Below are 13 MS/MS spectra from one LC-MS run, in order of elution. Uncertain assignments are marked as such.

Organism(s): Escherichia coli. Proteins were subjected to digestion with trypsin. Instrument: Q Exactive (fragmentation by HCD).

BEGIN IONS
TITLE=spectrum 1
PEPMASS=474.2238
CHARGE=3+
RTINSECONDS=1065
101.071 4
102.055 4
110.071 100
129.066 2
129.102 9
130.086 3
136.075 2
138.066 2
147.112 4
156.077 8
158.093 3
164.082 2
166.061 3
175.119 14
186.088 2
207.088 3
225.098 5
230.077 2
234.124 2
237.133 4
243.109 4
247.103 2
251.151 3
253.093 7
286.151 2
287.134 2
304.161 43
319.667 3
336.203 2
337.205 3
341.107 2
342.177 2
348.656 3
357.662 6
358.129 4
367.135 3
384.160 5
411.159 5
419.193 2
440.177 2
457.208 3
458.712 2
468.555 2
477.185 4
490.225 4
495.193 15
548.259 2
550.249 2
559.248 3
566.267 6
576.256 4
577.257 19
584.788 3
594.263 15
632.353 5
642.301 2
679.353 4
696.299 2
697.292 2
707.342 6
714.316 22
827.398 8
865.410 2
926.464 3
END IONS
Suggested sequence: HN[Deamidated]GGQVIHSADER [high, 99%]
Peak labels: 175.119 y1; 304.161 y2; 490.225 y4; 577.257 y5; 714.316 y6; 357.662 y6²⁺; 827.398 y7; 926.464 y8; 584.788 y11²⁺; 642.301 y12²⁺; 253.093 b2; 367.135 b4; 495.193 b5; 594.263 b6; 707.342 b7; 559.248 b11²⁺; 158.093 y1-NH3; 286.151 y2-H2O; 287.134 y2-NH3; 696.299 y6-H2O; 697.292 y6-NH3; 348.656 y6-H2O²⁺; 477.185 b5-H2O; 576.256 b6-H2O; 550.249 b11-H2O²⁺; 225.098 a2; 566.267 a6; 679.353 a7; 186.088 internal-GQ; 230.077 internal-N[Deamidated]GG; 243.109 internal-GGQ; 251.151 internal-IH; 342.177 internal-GGQV; 411.159 internal-HSAD; 101.071 Q immonium; 102.055 E immonium; 110.071 H immonium

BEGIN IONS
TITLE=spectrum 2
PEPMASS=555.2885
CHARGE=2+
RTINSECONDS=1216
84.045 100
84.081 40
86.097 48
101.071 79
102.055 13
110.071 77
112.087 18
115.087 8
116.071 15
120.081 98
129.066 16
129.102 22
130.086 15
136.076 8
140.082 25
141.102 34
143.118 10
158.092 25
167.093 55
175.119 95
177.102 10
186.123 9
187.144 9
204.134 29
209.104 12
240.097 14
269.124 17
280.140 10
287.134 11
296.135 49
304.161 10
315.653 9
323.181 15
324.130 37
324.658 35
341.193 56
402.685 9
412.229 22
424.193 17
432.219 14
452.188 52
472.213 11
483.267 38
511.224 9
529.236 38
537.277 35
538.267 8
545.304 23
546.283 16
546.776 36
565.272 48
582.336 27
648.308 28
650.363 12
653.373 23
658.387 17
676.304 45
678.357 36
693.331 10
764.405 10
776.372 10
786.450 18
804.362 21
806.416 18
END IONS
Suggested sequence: [Carbamidomethyl]-HEQLLQER [low, 45%]; or H[Carbamidomethyl]EQLLQER [very low, 25%]
Peak labels for the leading candidate: 175.119 y1; 304.161 y2; 432.219 y3; 545.304 y4; 658.387 y5; 786.450 y6; 324.130 b2; 452.188 b3; 565.272 b4; 678.357 b5; 806.416 b6; 158.092 y1-NH3; 287.134 y2-NH3; 167.093 a1; 296.135 a2; 424.193 a3; 537.277 a4; 650.363 a5; 546.283 precursor-H2O²⁺; 546.776 precursor-NH3²⁺; 84.045 E-H2O immonium; 86.097 L/I immonium; 101.071 Q immonium; 102.055 E immonium; 110.071 H immonium; 112.087 R-NH3 immonium

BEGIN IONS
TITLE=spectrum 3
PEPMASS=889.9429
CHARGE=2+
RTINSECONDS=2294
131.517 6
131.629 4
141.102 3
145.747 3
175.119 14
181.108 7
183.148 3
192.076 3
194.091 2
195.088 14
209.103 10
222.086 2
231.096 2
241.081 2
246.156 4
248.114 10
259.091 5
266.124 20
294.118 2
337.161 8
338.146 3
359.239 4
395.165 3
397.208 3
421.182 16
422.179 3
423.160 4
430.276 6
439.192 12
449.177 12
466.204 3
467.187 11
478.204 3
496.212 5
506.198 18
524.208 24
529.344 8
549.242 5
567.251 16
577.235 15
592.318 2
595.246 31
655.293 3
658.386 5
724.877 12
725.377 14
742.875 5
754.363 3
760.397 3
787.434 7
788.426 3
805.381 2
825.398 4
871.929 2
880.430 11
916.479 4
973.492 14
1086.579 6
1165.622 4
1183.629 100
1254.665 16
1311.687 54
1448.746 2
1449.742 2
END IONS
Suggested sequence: EEAHGAPLGEEEVALAR selected as M+1 [high, 99%]
Peak labels: 175.119 y1; 246.156 y2; 359.239 y3; 430.276 y4; 529.344 y5; 658.386 y6; 787.434 y7; 916.479 y8; 973.492 y9; 1086.579 y10; 1183.629 y11; 592.318 y11²⁺; 1254.665 y12; 1311.687 y13; 1448.746 y14; 724.877 y14²⁺; 760.397 y15²⁺; 259.091 b2; 467.187 b4; 524.208 b5; 595.246 b6; 805.381 b8; 1165.622 y11-H2O; 241.081 b2-H2O; 449.177 b4-H2O; 506.198 b5-H2O; 577.235 b6-H2O; 231.096 a2; 439.192 a4; 496.212 a5; 567.251 a6; 880.430 precursor-H2O²⁺; 181.108 internal-AH-CO; 195.088 internal-HG; 209.103 internal-AH; 266.124 internal-AHG; 337.161 internal-AHGA; 338.146 internal-EAH; 395.165 internal-EAHG; 397.208 internal-PLGE; 655.293 internal-PLGEEE; 725.377 y14²⁺ 13C; 1449.742 y14 13C

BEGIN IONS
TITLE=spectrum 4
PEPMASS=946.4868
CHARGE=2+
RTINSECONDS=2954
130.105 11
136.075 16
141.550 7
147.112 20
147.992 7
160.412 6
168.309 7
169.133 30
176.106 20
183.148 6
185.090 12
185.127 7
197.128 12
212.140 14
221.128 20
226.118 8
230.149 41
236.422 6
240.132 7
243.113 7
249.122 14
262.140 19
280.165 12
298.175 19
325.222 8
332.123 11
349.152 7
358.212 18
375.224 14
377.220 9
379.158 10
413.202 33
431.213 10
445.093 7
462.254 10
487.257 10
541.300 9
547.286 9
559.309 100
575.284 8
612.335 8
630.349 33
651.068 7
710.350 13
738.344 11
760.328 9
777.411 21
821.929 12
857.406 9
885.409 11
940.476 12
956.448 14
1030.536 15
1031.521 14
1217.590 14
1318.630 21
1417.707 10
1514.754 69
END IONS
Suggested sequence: FTKPVTGGYYFAPSLDK selected as M+1 [high, 99%]
Peak labels: 147.112 y1; 262.140 y2; 375.224 y3; 462.254 y4; 559.309 y5; 630.349 y6; 777.411 y7; 940.476 y8; 1217.590 y11; 1318.630 y12; 1417.707 y13; 1514.754 y14; 821.929 y15²⁺; 249.122 b2; 377.220 b3; 541.300 y5-H2O; 612.335 y6-H2O; 221.128 a2; 169.133 internal-PV-CO; 185.090 internal-PS; 197.128 internal-PV; 212.140 internal-TK-H2O; 230.149 internal-TK; 280.165 internal-PVT-H2O; 298.175 internal-PVT; 325.222 internal-KPV; 379.158 internal-TGGY; 413.202 internal-PSLD; 575.284 internal-PVTGGY; 136.075 Y immonium

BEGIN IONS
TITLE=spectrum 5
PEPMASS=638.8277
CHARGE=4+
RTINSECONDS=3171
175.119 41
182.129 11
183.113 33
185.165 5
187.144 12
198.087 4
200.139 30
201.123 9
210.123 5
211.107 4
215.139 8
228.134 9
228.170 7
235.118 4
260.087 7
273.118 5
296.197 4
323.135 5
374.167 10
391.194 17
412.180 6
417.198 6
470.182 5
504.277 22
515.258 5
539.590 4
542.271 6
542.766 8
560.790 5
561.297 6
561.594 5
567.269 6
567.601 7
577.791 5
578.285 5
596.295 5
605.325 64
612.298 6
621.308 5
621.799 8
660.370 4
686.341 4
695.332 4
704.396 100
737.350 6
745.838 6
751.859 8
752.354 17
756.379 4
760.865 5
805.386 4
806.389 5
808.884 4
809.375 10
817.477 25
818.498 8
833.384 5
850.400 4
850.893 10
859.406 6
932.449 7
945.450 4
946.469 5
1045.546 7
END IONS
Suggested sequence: QVSDGVAH[Carbamidomethyl]IHASFNNTIVTITDR [very low, 30%]; or QVSDGVAHIH[Carbamidomethyl]ASFNNTIVTITDR [very low, 5%]
Peak labels for the leading candidate: 175.119 y1; 391.194 y3; 504.277 y4; 605.325 y5; 704.396 y6; 817.477 y7; 228.134 b2; 760.865 b14²⁺; 273.118 y2-NH3; 374.167 y3-NH3; 210.123 b2-H2O; 211.107 b2-NH3; 412.180 b4-H2O; 833.384 b8-H2O; 417.198 b8-H2O²⁺; 946.469 b9-H2O; 542.271 b10-H2O²⁺; 542.766 b10-NH3²⁺; 577.791 b11-H2O²⁺; 578.285 b11-NH3²⁺; 621.308 b12-H2O²⁺; 621.799 b12-NH3²⁺; 695.332 b13-NH3²⁺; 751.859 b14-H2O²⁺; 752.354 b14-NH3²⁺; 808.884 b15-H2O²⁺; 809.375 b15-NH3²⁺; 859.406 b16-H2O²⁺; 200.139 a2; 183.113 internal-VT-H2O; 187.144 internal-TI-CO; 201.123 internal-VT; 215.139 internal-TI; 260.087 internal-SDG

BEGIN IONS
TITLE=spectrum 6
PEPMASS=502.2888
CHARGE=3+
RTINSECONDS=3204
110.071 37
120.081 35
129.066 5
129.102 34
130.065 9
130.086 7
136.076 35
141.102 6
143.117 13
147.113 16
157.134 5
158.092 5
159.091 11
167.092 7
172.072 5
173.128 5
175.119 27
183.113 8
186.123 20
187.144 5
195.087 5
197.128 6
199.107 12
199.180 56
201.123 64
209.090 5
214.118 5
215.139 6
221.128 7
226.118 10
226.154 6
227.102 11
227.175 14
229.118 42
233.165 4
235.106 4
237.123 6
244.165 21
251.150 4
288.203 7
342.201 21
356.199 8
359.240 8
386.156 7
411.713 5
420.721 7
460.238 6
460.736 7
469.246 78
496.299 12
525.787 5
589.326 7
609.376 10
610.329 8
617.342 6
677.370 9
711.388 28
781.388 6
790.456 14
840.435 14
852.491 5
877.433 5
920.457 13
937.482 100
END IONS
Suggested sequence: ILDIIPETLH[Carbamidomethyl]QR [medium, 70%]
Peak labels: 175.119 y1; 711.388 y5; 356.199 y5²⁺; 840.435 y6; 420.721 y6²⁺; 937.482 y7; 469.246 y7²⁺; 525.787 y8²⁺; 227.175 b2; 342.201 b3; 158.092 y1-NH3; 411.713 y6-H2O²⁺; 920.457 y7-NH3; 460.238 y7-H2O²⁺; 460.736 y7-NH3²⁺; 199.180 a2; 187.144 internal-TL-CO; 197.128 internal-TL-H2O; 199.107 internal-PE-CO; 201.123 internal-LD-CO; 209.090 internal-PE-H2O; 215.139 internal-TL; 227.102 internal-PE; 229.118 internal-LD; 110.071 H immonium

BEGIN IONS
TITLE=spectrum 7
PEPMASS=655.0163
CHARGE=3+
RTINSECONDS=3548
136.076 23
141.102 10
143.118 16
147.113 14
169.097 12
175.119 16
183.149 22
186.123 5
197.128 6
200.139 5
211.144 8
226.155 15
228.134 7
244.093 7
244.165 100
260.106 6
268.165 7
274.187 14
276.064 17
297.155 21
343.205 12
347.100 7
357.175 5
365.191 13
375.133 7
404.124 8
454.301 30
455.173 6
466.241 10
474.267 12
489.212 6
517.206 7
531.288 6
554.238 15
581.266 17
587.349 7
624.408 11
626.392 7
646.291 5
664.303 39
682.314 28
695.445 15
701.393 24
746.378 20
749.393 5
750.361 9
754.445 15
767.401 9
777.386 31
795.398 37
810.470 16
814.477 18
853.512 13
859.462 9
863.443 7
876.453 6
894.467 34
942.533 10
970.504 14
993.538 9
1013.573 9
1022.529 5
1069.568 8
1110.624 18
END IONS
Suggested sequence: [Carbamidomethyl]-LGHTDTLVVC[Carbamidomethyl]DAGLPIPK [medium, 70%]
Peak labels: 147.113 y1; 244.165 y2; 454.301 y4; 624.408 y6; 695.445 y7; 810.470 y8; 970.504 y9; 1069.568 y10; 228.134 b2; 365.191 b3; 466.241 b4; 581.266 b5; 682.314 b6; 795.398 b7; 894.467 b8; 993.538 b9; 226.155 y2-H2O; 664.303 b6-H2O; 777.386 b7-H2O; 876.453 b8-H2O; 143.118 a1; 200.139 a2; 767.401 a7; 183.149 internal-LP-CO; 211.144 internal-LP; 244.093 internal-DAG; 260.106 internal-VC[Carbamidomethyl]; 268.165 internal-GLP; 276.064 internal-C[Carbamidomethyl]D; 347.100 internal-C[Carbamidomethyl]DA; 357.175 internal-DAGL; 375.133 internal-VC[Carbamidomethyl]D; 404.124 internal-C[Carbamidomethyl]DAG

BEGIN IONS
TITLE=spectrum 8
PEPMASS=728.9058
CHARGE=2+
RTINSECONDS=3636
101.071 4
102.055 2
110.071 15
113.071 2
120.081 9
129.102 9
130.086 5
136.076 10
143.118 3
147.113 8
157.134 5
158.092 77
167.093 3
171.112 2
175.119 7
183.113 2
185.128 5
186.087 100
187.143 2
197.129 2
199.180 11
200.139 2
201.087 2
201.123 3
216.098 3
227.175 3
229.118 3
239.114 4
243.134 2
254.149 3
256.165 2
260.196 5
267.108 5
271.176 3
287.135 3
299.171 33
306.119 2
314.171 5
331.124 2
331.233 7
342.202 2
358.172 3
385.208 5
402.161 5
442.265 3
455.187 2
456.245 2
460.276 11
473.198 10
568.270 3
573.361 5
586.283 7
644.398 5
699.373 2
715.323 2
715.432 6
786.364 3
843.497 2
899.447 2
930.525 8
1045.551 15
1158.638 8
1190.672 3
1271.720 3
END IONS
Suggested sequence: [Carbamidomethyl]-GALIDSQAAIEALK [medium, 70%]
Peak labels: 147.113 y1; 260.196 y2; 331.233 y3; 460.276 y4; 573.361 y5; 644.398 y6; 715.432 y7; 843.497 y8; 930.525 y9; 1045.551 y10; 1158.638 y11; 1271.720 y12; 186.087 b2; 299.171 b3; 129.102 y1-H2O; 130.086 y1-NH3; 442.265 y4-H2O; 158.092 a2; 271.176 a3; 157.134 internal-AL-CO; 185.128 internal-AL; 199.180 internal-LI-CO; 201.087 internal-EA; 201.123 internal-ID-CO; 216.098 internal-SQ; 227.175 internal-LI; 229.118 internal-ID; 243.134 internal-IE; 256.165 internal-AAI; 287.135 internal-SQA; 314.171 internal-AIE; 331.124 internal-DSQ; 342.202 internal-LID; 358.172 internal-SQAA; 385.208 internal-AAIE; 402.161 internal-DSQA; 101.071 Q immonium; 102.055 E immonium

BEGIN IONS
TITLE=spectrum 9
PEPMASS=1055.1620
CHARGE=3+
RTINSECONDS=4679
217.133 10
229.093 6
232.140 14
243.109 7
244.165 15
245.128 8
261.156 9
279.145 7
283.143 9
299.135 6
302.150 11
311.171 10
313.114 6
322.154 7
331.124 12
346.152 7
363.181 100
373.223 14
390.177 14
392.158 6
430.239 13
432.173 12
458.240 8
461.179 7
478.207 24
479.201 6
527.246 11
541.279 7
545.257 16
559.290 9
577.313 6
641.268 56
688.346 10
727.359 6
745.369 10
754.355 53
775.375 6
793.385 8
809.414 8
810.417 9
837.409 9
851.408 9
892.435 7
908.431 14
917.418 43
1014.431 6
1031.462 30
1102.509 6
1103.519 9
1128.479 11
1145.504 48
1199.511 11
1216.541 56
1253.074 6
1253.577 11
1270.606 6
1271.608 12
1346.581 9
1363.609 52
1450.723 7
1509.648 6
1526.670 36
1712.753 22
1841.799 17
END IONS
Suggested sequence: LTNTDLSFGPFKEWYFANNYIYDMGR selected as M+1 [high, 99%]
Peak labels: 232.140 y2; 363.181 y3; 478.207 y4; 641.268 y5; 754.355 y6; 917.418 y7; 1031.462 y8; 1145.504 y9; 1216.541 y10; 1363.609 y11; 1526.670 y12; 1712.753 y13; 1841.799 y14; 1253.074 y20²⁺; 545.257 b5; 745.369 b7; 892.435 b8; 1450.723 b13; 346.152 y3-NH3; 461.179 y4-NH3; 1014.431 y8-NH3; 1128.479 y9-NH3; 1199.511 y10-NH3; 1346.581 y11-NH3; 1509.648 y12-NH3; 311.171 b3-H2O; 527.246 b5-H2O; 727.359 b7-H2O; 217.133 internal-PF-CO; 229.093 internal-NN; 245.128 internal-PF; 302.150 internal-FGP; 313.114 internal-NTD-H2O; 331.124 internal-NTD; 373.223 internal-PFK; 392.158 internal-NNY; 432.173 internal-TNTD; 688.346 internal-PFKEW; 851.408 internal-PFKEWY; 1253.577 y20²⁺ 13C

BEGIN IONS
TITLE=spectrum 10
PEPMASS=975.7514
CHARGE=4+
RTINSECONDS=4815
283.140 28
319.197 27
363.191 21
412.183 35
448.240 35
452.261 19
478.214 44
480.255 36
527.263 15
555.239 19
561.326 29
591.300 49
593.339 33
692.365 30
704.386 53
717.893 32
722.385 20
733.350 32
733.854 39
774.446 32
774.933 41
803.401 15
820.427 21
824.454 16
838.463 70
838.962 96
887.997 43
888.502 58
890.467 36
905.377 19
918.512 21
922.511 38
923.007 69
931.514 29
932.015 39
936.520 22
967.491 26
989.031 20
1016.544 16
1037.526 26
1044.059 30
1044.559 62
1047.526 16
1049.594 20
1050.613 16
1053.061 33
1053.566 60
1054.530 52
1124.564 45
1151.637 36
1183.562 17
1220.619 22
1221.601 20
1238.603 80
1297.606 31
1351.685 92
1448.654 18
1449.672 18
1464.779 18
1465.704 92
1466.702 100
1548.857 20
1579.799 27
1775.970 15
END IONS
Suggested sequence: TLQHIETLITHFLQVSWGPVMPANESFQMIEATK selected as M+3 [high, 99%]
Peak labels: 319.197 y3; 448.240 y4; 561.326 y5; 692.365 y6; 820.427 y7; 967.491 y8; 1054.530 y9; 1183.562 y10; 1297.606 y11; 1465.704 y13; 733.350 y13²⁺; 480.255 b4; 593.339 b5; 722.385 b6; 936.520 b8; 1049.594 b9; 717.893 b12²⁺; 774.446 b13²⁺; 838.463 b14²⁺; 887.997 b15²⁺; 931.514 b16²⁺; 1053.061 b18²⁺; 803.401 y7-NH3; 1448.654 y13-NH3; 1579.799 y28-NH3²⁺; 704.386 b6-H2O; 918.512 b8-H2O; 922.511 b16-H2O²⁺; 923.007 b16-NH3²⁺; 1044.059 b18-H2O²⁺; 1044.559 b18-NH3²⁺; 452.261 a4; 283.140 internal-PAN; 412.183 internal-PANE; 733.854 y13²⁺ 13C; 838.962 b14²⁺ 13C; 888.502 b15²⁺ 13C; 932.015 b16²⁺ 13C; 1053.566 b18²⁺ 13C; 1466.702 y13 13C

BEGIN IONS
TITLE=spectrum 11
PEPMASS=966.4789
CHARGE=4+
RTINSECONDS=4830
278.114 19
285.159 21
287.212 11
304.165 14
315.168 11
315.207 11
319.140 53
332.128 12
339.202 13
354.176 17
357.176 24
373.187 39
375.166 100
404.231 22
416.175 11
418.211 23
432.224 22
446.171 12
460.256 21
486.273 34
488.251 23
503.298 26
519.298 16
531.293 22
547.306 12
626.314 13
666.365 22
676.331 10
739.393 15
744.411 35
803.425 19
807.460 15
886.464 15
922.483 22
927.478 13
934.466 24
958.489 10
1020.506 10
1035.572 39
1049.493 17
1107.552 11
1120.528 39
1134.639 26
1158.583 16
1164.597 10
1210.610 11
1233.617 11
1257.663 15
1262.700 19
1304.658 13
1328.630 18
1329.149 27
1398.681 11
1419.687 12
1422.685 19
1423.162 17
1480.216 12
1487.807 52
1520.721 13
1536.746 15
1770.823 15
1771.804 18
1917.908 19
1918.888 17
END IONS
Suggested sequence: VFGNLPYNISTPLMFHLFSYTDAIADMHFMLQK selected as M+1 [fairly high, 95%]
Peak labels: 519.298 y4; 666.365 y5; 803.425 y6; 934.466 y7; 1049.493 y8; 1120.528 y9; 1233.617 y10; 1304.658 y11; 1419.687 y12; 1520.721 y13; 1770.823 y15; 1917.908 y16; 1328.630 y22²⁺; 1422.685 y24²⁺; 304.165 b3; 418.211 b4; 531.293 b5; 1398.681 b25-NH3²⁺; 503.298 a5; 285.159 internal-GNL; 315.168 internal-NIS; 319.140 internal-FGN; 375.166 internal-PYN; 416.175 internal-MFH; 432.224 internal-FGNL; 488.251 internal-NLPY; 626.314 internal-PLMFH; 676.331 internal-PYNIST; 739.393 internal-PLMFHL

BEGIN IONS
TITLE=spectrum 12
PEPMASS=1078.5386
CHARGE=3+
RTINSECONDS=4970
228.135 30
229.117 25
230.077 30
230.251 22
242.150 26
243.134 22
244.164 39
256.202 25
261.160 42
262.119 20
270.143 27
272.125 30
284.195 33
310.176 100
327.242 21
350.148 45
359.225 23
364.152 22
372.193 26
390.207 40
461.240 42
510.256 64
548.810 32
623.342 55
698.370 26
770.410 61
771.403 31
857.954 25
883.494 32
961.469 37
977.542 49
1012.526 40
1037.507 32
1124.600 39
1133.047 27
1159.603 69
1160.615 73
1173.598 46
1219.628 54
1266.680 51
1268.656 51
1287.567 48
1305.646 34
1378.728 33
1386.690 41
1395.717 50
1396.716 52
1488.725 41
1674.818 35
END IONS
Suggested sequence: LGIELHTVNFAAEYWDN[Deamidated]VFELFLAEYK selected as M+1 [fairly high, 90%]
Peak labels: 310.176 y2; 510.256 y4; 623.342 y5; 770.410 y6; 883.494 y7; 1012.526 y8; 1159.603 y9; 1488.725 y12; 1674.818 y13; 284.195 b3; 977.542 b9; 1124.600 b10; 1266.680 b12; 1395.717 b13; 698.370 b13²⁺; 1037.507 b18²⁺; 1305.646 b22²⁺; 256.202 a3; 243.134 internal-IE; 261.160 internal-LF; 262.119 internal-NF; 272.125 internal-AAE; 350.148 internal-YW; 364.152 internal-AEY; 461.240 internal-FLAE; 1160.615 y9 13C; 1396.716 b13 13C

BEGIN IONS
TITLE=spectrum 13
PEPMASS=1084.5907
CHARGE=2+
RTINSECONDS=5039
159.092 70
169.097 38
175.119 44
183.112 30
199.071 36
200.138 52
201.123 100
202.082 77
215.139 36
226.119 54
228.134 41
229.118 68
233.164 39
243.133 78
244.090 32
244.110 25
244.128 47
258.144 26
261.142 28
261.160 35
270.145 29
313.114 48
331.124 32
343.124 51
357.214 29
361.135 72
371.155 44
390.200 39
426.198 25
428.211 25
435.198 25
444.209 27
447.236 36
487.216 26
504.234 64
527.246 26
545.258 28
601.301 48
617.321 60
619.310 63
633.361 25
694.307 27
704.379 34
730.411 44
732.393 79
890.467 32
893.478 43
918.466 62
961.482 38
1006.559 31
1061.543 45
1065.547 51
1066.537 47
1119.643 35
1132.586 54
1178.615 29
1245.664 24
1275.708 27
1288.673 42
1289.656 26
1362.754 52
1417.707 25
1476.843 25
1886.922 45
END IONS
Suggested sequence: SGTDIAFLSGVLLYLLNNEK selected as M+1 [high, 99%]
Peak labels: 390.200 y3; 504.234 y4; 617.321 y5; 730.411 y6; 893.478 y7; 1006.559 y8; 1119.643 y9; 1275.708 y11; 1362.754 y12; 361.135 b4; 545.258 b6; 258.144 y2-H2O; 487.216 y4-NH3; 343.124 b4-H2O; 527.246 b6-H2O; 226.119 internal-SGV-H2O; 244.128 internal-SGV; 357.214 internal-LSGV